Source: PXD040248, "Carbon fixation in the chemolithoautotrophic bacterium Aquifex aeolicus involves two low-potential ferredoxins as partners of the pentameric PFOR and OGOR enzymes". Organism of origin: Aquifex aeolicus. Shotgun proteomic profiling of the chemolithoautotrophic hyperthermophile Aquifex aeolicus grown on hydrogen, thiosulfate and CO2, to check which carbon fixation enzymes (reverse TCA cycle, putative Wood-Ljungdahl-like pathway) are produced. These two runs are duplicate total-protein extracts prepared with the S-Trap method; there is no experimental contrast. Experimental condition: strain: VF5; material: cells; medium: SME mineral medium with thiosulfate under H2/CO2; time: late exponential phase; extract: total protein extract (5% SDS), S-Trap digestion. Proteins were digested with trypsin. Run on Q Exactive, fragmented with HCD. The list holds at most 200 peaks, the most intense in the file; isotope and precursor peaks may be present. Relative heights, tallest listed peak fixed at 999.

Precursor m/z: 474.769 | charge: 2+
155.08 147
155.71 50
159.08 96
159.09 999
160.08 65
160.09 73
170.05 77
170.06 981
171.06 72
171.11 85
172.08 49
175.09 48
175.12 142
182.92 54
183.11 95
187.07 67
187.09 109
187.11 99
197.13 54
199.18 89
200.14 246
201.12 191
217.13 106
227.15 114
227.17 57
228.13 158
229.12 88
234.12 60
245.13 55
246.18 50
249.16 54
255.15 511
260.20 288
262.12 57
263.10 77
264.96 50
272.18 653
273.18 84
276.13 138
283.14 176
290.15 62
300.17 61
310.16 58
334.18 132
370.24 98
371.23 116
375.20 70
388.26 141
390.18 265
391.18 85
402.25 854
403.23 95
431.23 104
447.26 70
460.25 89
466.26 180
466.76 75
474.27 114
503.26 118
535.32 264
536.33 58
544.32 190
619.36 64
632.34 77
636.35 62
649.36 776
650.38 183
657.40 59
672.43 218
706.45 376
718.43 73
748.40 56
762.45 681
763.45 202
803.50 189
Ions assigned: 260.20 [y2] | 388.26 [y3] | 535.32 [y4] | 649.36 [y5] | 762.45 [y6] | 300.17 [b2] | 370.24 [y3-H2O] | 371.23 [y3-NH3] | 632.34 [y5-NH3] | 272.18 [a2] | 466.26 [p-NH3++] | 375.20 [LNF internal] | 390.18 [NFQ internal] | 503.26 [LNFQ internal] | 159.09 [immonium W] | 160.09 [immonium W 13C] | 273.18 [a2 13C] | 466.76 [p-NH3++ 13C] | 536.33 [y4 13C] | 763.45 [y6 13C]
Putative peptide: WLNFQIK
Confidence in the match: near certain
Molecular formula: C47H69N11O10
Calculated mass: 947.5229 Da
Explained intensity: 41%
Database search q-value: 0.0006
Protein match: Small ribosomal subunit protein bS6 (rpsF, O66474)
Neutral mass: 947.523 Da
Order taken from the database: I6-K7